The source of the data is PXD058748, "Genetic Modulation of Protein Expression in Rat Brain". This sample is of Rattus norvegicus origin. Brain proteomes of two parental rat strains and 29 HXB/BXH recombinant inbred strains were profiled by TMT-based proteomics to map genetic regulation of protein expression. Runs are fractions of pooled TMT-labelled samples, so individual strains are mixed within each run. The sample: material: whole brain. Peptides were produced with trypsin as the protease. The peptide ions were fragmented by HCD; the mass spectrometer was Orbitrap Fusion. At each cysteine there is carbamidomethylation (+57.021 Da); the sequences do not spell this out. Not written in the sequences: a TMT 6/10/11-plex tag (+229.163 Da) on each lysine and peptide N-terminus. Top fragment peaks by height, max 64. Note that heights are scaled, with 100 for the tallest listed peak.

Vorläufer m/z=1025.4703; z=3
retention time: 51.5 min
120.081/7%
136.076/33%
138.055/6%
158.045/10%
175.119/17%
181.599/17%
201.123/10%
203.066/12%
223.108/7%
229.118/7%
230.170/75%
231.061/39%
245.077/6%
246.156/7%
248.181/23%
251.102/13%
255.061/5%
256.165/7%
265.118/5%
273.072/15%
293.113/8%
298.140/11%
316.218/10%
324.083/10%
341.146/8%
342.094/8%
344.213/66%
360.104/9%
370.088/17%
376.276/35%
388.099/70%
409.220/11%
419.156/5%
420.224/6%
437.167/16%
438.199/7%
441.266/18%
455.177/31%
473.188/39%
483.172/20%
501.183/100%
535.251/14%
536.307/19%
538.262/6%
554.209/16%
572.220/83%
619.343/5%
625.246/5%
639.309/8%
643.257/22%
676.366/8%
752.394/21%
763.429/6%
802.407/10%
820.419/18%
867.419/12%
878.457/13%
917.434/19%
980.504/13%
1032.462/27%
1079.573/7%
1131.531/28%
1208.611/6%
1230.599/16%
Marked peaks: {"y1 +R": 175.119, "y2 +A": 246.156, "y3 +Y": 409.220, "y4 +E": 538.262, "y5 +T": 639.309, "y6 +L": 752.394, "y7 +D": 867.419, "y8 +L": 980.504, "y9 +V": 1079.573, "y10 +E": 1208.611, "b1 +N": 344.213, "b2 +P": 441.266, "b5 +PPQ": 763.429, "b6 +D": 878.457, "a1": 316.218, "internal-PQD": 341.146, "internal-DDE-H2O": 342.094, "internal-DDE": 360.104, "internal-PPPQ": 420.224, "internal-PPQD": 438.199, "internal-PPPQD": 535.251, "Y immonium": 136.076, "whole tag": 230.170}
Match: NPPPQDYESDDESYEVLDLTEYAR
ID confidence: confident, 99%
Theoretical neutral mass: 3073.3879 Da
Precursor mass error: +0.4 ppm
Backbone bonds with an ion: 14 of 23
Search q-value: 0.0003
Observed mass: 3073.389 Da